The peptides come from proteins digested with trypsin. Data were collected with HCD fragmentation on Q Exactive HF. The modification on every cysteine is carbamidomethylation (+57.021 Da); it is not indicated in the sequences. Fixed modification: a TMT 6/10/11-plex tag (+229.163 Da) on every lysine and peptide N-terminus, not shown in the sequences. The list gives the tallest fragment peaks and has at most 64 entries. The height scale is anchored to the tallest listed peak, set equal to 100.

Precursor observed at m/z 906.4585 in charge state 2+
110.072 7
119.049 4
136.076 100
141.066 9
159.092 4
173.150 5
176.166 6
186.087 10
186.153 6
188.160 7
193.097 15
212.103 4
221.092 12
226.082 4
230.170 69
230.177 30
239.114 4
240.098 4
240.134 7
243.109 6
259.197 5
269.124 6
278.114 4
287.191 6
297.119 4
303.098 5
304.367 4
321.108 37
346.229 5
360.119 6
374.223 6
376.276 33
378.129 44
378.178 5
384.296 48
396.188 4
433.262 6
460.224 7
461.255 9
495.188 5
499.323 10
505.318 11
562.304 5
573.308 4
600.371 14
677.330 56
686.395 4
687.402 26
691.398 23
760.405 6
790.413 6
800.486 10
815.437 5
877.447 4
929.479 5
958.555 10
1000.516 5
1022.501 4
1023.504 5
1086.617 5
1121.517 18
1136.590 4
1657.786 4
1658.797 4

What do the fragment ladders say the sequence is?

Precursor m/z = 906.4585, charge = 2+, neutral mass = 1810.902 Da.

y series (read from the C-terminus; start 19.018, water plus a proton):
y1 376.276: +357.258 = K(+229.16)
y2 505.318: +129.042 = E
y3 691.398: +186.080 = W
y? 1022.501: +331.103 = a gap, left open
From the final y ion to the whole peptide (MH+): 789.41 = a gap, left open

b ions read from the N-terminal end; the starting point is a proton (1.007):
b1 287.191: +286.184 = G with the terminal +229.16
b2 374.223: +87.032 = S
b3 461.255: +87.032 = S
b4 562.304: +101.049 = T
b5 677.330: +115.026 = D
b6 790.413: +113.083 = L/I
b7 877.447: +87.034 = S
b9 1121.517: +244.070 = tentatively D + E, or M(+15.99) + P, order unknown
MH+ minus water minus the last b ion: 672.38 = a gap, left open

The steps fix GSSTDLS[gap 244.070]WEK, where a mass stands for residues that they leave open. L stands for leucine or isoleucine, which have the same mass.

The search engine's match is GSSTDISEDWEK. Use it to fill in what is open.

244.070: ED, 244.070 by calculation
The peptide's calculated mass is 1810.899 Da.

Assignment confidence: 0.99
Fragment ions: 376.276 is y1 | 505.318 is y2 | 691.398 is y3 | 1022.501 is y6 | 287.191 is b1 | 374.223 is b2 | 461.255 is b3 | 562.304 is b4 | 677.330 is b5 | 790.413 is b6 | 877.447 is b7 | 1121.517 is b9 | 259.197 is a1 | 346.229 is a2 | 433.262 is a3 | 159.092 is immonium W | 230.170 is intact tag